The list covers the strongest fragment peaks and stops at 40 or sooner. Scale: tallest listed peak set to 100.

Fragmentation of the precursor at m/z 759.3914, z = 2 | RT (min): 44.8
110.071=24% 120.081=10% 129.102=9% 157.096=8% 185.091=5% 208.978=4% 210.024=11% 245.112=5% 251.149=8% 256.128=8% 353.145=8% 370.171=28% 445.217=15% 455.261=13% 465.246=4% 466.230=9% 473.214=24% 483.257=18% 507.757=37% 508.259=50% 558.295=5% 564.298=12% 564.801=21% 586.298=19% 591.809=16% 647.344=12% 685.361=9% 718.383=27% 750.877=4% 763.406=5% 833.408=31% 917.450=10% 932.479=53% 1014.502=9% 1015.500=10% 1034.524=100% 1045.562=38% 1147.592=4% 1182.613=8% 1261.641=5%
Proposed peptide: STFHLVDAGTSVQR (0.90)
Theoretical neutral mass: 1516.7634 Da
Explained intensity: 42%
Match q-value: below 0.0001
Observed mass: 1516.768 Da
Peaks accounted for: 647.34: y6 | 718.38: y7 | 833.41: y8 | 932.48: y9 | 1045.56: y10 | 1182.61: y11 | 591.81: y11++ | 473.21: b4 | 586.30: b5 | 685.36: b6 | 445.22: a4 | 750.88: precursor-NH3++ | 465.25: int(HLVD) | 110.07: imm H | 120.08: imm F

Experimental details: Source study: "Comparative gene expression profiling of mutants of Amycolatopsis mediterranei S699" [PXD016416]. The biological source of the sample is Amycolatopsis mediterranei S699. Experimental condition: material: cells. Digestion protease: trypsin. Spectrometer: Q Exactive.